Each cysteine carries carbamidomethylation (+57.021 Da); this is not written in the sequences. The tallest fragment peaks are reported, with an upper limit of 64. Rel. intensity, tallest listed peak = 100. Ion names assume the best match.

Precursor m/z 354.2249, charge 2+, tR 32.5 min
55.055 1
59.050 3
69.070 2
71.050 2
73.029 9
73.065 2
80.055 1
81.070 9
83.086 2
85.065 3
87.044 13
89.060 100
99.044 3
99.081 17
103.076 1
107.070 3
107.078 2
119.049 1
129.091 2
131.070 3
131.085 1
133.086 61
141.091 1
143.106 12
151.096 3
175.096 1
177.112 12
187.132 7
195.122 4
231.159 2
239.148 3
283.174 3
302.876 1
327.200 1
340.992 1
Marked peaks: none
Plausible peptides: no confident match
Observed mass: 706.435 Da

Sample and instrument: The analysed material came from Mus musculus. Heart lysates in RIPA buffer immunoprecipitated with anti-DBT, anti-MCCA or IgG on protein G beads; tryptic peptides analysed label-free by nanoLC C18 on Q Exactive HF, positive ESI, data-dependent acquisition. Recorded for this sample: treatment: IgG control pull-down. Proteolysis: trypsin. Tandem mass spectra were obtained by HCD.